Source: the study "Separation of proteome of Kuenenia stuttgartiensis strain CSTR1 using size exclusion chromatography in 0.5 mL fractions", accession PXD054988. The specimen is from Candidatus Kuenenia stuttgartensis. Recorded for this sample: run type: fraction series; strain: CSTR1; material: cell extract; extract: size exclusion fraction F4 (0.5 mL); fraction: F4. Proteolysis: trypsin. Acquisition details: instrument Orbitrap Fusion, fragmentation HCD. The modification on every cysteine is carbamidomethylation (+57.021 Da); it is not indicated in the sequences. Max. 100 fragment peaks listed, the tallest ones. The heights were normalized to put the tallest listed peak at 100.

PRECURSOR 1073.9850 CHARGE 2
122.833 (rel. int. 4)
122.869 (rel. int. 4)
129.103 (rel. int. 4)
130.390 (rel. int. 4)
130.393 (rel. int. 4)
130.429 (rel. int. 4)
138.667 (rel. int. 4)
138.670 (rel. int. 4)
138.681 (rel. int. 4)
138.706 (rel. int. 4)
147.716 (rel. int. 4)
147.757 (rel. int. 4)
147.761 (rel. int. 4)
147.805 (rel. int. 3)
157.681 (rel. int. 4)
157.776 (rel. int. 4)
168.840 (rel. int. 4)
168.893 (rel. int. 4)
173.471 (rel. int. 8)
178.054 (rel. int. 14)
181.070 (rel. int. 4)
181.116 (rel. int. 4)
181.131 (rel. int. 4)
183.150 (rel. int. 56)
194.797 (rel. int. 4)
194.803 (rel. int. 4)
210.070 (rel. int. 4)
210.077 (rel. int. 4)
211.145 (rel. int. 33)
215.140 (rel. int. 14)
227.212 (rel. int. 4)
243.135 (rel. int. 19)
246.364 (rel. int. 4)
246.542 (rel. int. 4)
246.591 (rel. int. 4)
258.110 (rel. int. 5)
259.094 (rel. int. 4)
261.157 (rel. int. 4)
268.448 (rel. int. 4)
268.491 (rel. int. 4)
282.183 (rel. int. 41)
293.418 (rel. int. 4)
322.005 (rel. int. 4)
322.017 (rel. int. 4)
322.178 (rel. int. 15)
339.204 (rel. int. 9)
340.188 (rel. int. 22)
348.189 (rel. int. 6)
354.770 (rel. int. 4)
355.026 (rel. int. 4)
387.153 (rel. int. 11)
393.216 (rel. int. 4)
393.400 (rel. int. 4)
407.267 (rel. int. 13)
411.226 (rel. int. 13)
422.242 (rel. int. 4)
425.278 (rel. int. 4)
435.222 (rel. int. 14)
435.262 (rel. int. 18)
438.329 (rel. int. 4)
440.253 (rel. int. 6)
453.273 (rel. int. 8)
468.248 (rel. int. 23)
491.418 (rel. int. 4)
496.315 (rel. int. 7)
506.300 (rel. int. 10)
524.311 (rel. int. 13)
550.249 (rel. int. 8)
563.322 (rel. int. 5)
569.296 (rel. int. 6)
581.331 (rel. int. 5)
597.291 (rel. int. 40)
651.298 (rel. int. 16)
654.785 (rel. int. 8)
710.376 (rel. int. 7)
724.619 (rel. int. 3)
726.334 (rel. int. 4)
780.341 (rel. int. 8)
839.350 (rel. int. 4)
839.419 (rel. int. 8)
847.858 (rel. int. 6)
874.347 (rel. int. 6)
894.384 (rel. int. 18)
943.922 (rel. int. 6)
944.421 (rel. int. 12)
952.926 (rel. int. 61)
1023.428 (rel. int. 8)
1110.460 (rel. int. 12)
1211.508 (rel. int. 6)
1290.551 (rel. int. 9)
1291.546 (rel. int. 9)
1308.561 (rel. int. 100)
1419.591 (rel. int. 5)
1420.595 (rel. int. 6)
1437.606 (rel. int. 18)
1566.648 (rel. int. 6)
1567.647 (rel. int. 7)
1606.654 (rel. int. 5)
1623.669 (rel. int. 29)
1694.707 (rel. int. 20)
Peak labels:
y2 +NK 261.157
y3 +S 348.189
y4 +S 435.222
y5 +D 550.249
y6 +T 651.298
y7 +E 780.341
y8 +N 894.384
y9 +E 1023.428
y10 +S 1110.460
y11 +T 1211.508
y12 +P 1308.561
y12^2+ 654.785
y13 +E 1437.606
y14 +E 1566.648
y15 +G 1623.669
y16 +A 1694.707
y16^2+ 847.858
y18^2+ +PI 952.926
b2 +EL 243.135
b3 +P 340.188
b4 +I 453.273
b5 +A 524.311
b6 +G 581.331
b7 +E 710.376
b8 +E 839.419
y1-18 129.103
y12-18 1290.551
y12-17 1291.546
y13-18 1419.591
y15-17 1606.654
y16-17^2+ 839.350
y18-18^2+ 943.922
y18-17^2+ 944.421
b3-18 322.178
b4-18 435.262
b5-18 506.300
b6-18 563.322
a2 215.140
a4 425.278
a5 496.315
LP-28 internal 183.150
LP internal 211.145
AGE internal 258.110
EE internal 259.094
PIA internal 282.183
PIAG internal 339.204
AGEE internal 387.153
PIAGE internal 468.248
PIAGEE internal 597.291
y13-18 isotope 1420.595
y14 isotope 1567.647
Best match: ELPIAGEEPTSENETDSSNK, probability 0.99
PTMs: none | Calculated mass: 2145.9550 Da | Precursor neutral mass: 2145.955 Da | Residues the ladder does not order: E1-L2, N19-K20